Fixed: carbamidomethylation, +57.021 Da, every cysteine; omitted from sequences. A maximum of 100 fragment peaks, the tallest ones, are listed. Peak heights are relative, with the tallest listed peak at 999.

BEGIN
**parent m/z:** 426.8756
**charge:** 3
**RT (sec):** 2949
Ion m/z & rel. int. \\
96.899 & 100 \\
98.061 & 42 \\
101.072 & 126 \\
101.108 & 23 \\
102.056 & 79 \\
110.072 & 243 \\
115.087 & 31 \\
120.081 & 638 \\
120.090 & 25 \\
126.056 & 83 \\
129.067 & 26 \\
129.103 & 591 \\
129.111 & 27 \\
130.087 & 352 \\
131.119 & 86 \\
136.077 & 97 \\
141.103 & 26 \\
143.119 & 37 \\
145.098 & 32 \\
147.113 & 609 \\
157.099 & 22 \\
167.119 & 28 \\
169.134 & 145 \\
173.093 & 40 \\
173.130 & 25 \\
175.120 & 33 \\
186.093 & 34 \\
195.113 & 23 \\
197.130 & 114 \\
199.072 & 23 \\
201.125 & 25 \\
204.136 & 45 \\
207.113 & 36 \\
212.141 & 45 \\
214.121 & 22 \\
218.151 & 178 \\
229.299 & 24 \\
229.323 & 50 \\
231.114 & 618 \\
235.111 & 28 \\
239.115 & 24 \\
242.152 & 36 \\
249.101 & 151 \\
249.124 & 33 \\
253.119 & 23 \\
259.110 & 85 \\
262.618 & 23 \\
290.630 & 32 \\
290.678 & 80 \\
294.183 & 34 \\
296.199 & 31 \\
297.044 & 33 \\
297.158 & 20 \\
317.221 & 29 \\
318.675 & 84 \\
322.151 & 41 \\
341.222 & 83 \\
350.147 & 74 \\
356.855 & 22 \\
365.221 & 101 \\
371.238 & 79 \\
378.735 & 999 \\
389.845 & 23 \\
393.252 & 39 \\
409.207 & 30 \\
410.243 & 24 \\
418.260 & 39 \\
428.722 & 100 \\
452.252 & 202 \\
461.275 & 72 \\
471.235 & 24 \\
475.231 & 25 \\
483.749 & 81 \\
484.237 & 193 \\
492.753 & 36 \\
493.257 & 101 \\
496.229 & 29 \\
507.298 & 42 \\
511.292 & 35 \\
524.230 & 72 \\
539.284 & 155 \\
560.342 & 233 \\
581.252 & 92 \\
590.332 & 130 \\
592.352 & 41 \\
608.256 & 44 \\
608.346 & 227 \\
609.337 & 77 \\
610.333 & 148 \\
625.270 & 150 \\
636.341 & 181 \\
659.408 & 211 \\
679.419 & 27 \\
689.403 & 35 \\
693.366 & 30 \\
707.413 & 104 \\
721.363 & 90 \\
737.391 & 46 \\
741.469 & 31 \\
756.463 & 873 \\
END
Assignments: y1 at 147.113, y2 at 218.151, y3 at 365.221, y4 at 452.252, y5 at 539.284, y6 at 636.341, y6^2 at 318.675, y7 at 737.391, b5^2 at 322.151, y1-H2O at 129.103, y1-NH3 at 130.087, y2-NH3 at 201.125, y8-H2O^2 at 428.722, y9-H2O^2 at 492.753, b2-H2O at 259.110, b4-H2O at 524.230, b4-H2O^2 at 262.618, b5-H2O at 625.270, a1 at 102.056, a2 at 249.124, imm. Q at 101.072, imm. K at 101.108, imm. H at 110.072, imm. F at 120.081
Best candidate: EFQHTPSSFAK (99%)
Formula: C58H83N15O18
Theoretical neutral mass: 1277.6041 Da
Share of listed intensity explained: 38%
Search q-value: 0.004
Cleavage: one end was not made by the enzyme

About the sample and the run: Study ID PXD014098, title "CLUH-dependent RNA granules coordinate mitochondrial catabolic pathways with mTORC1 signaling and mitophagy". The sample originates from Mus musculus. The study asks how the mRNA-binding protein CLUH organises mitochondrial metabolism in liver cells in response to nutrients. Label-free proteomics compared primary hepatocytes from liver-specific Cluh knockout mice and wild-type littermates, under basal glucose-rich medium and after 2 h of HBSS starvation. Experimental condition: material: primary hepatocytes; genotype: liver-specific Cluh knockout. The digestion used trypsin. Tandem mass spectra were obtained on Q Exactive by means of HCD fragmentation.